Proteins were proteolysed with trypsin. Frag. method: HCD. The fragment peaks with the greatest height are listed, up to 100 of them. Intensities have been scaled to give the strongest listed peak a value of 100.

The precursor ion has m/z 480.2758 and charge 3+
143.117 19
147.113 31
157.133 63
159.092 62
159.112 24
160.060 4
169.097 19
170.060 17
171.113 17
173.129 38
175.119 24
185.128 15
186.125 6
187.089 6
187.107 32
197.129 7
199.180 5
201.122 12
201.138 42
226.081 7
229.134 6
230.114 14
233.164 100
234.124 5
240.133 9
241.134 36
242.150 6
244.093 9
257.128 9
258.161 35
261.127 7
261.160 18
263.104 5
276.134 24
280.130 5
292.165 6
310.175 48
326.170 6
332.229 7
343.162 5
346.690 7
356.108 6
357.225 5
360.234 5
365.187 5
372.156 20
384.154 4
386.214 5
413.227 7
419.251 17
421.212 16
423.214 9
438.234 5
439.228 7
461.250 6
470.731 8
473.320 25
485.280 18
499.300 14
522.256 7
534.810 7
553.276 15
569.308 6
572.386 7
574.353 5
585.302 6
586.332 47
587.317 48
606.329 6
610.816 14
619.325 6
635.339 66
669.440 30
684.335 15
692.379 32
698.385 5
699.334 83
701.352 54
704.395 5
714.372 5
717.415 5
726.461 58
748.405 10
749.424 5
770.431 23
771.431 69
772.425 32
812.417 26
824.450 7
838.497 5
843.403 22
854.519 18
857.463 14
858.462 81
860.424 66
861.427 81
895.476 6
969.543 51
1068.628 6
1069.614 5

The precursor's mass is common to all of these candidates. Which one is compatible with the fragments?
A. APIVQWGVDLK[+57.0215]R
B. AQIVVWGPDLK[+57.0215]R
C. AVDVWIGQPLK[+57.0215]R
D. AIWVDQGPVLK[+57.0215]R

D. b and y ions matched: 4 for A, 3 for B, 4 for C and 12 for D.

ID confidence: good, 90%
Annotation: 175.119 y1; 360.234 y2; 473.320 y3; 572.386 y4; 669.440 y5; 726.461 y6; 854.519 y7; 969.543 y8; 485.280 y8++; 534.810 y9++; 185.128 b2; 585.302 b5; 419.251 y7-NH3++; 157.133 a2; 343.162 VDQ internal; 159.092 imm. W